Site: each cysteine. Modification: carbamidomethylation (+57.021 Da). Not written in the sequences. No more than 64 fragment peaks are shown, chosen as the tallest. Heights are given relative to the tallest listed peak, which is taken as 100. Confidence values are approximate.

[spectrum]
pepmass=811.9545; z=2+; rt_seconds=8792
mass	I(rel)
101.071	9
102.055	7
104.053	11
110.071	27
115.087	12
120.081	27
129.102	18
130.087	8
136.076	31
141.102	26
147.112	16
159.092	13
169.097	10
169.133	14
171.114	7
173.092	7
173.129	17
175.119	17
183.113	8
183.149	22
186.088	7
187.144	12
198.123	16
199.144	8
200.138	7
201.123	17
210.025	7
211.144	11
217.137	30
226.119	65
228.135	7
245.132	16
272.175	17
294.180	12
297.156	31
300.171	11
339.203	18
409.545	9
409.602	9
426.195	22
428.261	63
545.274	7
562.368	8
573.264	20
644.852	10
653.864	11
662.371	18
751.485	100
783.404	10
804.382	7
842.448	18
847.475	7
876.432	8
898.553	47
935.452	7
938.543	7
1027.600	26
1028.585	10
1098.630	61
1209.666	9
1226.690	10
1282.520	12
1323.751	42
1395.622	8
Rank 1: IWPQGE[Methyl]FPLIPVGR (confidence 60%)
Matched peaks: 101.071 -> imm(Q), 120.081 -> imm(F), 159.092 -> imm(W), 175.119 -> y1, 272.175 -> a2, 300.171 -> b2, 426.195 -> int(PQGE[Methyl]), 428.261 -> y4, 573.264 -> int(PQGE[Methyl]F), 653.864 -> y12-NH3++, 662.371 -> y12++, 751.485 -> y7, 898.553 -> y8, 1098.630 -> y10, 1209.666 -> y11-NH3, 1226.690 -> y11, 1323.751 -> y12

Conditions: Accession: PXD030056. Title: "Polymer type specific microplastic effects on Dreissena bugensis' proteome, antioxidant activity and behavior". The sample comes from Dreissena rostriformis bugensis. Peptides were produced with trypsin as the protease. Source instrument: Q Exactive HF-X.